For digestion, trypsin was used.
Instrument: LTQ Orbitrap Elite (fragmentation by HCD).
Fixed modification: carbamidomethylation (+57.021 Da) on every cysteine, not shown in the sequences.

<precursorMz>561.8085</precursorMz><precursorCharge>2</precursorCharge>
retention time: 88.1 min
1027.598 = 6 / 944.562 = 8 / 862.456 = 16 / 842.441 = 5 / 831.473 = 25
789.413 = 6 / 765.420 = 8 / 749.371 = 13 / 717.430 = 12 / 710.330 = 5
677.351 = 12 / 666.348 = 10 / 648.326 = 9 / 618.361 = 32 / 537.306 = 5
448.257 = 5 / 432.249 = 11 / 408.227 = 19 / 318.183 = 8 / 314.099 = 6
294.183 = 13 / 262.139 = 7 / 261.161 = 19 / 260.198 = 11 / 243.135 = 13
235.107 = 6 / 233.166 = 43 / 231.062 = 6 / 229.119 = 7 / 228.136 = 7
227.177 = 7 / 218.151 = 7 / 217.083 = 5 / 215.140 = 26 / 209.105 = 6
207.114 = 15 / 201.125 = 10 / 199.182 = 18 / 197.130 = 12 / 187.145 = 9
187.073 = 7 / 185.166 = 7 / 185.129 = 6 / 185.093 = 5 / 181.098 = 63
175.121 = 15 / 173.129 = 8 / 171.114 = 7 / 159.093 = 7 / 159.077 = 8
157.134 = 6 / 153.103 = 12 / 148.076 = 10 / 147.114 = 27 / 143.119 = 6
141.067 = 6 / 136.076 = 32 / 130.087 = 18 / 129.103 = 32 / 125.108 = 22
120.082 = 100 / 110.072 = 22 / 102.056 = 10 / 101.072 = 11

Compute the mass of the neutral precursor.
The expression (m/z − 1.00728) × 2 evaluates to 1121.602 Da.

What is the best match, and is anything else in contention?
FLLTTDGLDK
Estimated probability: 99%

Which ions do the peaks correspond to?
120.082 → imm(F)
129.103 → y1-H2O
130.087 → y1-NH3
147.114 → y1
233.166 → a2
261.161 → b2
262.139 → y2
432.249 → y4
648.326 → y6
749.371 → y7
862.456 → y8

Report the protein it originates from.
Arf family guanine nucleotide exchange factor (SEC7, Q5ANF9), residues 756 to 765.